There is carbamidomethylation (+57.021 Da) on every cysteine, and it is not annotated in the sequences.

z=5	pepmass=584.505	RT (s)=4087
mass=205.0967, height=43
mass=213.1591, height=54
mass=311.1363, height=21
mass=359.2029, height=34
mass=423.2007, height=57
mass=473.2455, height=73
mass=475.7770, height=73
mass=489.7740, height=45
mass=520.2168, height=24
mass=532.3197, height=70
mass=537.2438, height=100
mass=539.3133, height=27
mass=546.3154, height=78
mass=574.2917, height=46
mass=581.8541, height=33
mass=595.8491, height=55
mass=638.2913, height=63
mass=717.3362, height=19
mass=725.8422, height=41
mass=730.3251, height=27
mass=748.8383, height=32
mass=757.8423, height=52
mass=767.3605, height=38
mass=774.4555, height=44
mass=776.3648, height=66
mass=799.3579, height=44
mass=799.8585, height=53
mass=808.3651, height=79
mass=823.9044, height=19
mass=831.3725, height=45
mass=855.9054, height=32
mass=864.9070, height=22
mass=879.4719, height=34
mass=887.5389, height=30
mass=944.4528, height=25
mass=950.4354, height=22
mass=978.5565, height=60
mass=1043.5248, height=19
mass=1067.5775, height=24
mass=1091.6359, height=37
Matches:
#1 GFFKKGDVVIVLTGW(+31.99)RPGSGFTNTM(+15.99)R [outside chance, 35%]
Precursor neutral mass: 2917.489 Da
Ion assignments:
537.2438	y_4
808.3651	y_14²⁺
546.3154	b_10²⁺
473.2455	y_4-CH4SO
776.3648	y_14-CH4SO²⁺
638.2913	y_5
423.2007	y_3
595.8491	b_11²⁺
213.1591	int VI
799.8585	y_14-NH3²⁺
757.8423	y_13²⁺
574.2917	y_5-CH4SO
489.7740	b_9²⁺
799.3579	y_14-H2O²⁺
205.0967	b_2
725.8422	y_13-CH4SO²⁺
879.4719	b_8
359.2029	y_3-CH4SO
748.8383	y_13-H2O²⁺
855.9054	y_15-H2O²⁺
520.2168	y_4-NH3
1067.5775	b_20²⁺
864.9070	y_15²⁺
311.1363	y_5-NH3²⁺

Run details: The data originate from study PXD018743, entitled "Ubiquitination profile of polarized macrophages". Biological source: Mus musculus. Digestion: trypsin. MS/MS on Q Exactive, fragmentation by HCD.